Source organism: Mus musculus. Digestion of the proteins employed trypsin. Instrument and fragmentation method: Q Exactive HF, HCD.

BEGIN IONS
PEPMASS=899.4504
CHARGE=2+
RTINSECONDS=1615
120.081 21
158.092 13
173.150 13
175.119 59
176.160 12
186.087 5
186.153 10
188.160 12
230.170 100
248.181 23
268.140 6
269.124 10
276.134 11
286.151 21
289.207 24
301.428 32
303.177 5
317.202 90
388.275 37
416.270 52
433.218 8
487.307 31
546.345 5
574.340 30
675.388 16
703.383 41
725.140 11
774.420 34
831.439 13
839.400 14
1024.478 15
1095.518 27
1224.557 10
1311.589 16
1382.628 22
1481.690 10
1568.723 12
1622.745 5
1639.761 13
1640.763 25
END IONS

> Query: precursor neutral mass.
1796.886 Da, found by subtracting 1.00728 from the m/z and multiplying the difference by 2.

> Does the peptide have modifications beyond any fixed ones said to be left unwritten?
Yes. To be listed: a TMT 6/10/11-plex tag on the N-terminus.

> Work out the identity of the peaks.
120.08 imm F
158.09 y1-NH3
175.12 y1
186.09 int GQ
230.17 tag ion
276.13 int FQ
286.15 y2-NH3
289.21 a1
303.18 y2
317.20 b1
388.28 a2
416.27 b2
433.22 y3-NH3
487.31 b3
546.35 a4
574.34 b4
675.39 a5
703.38 b5
774.42 b6
831.44 b7
839.40 y8
1024.48 y10
1095.52 y11
1224.56 y12
1311.59 y13
1382.63 y14
1481.69 y15

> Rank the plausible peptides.
[TMT6plex]-SVASEAGQGGTSSFQR (99%)

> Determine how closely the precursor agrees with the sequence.
We calculate m/z 899.4501, so the error is +0.4 ppm.

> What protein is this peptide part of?
Elongator complex protein 4 (Elp4, Q9ER73), residues 16 to 31.

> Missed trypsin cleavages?
None were missed.

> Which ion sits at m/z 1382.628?
The identity of the m/z 1382.628 peak is y14: the last 14 residues (ASEAGQGGTSSFQR), charge 1+.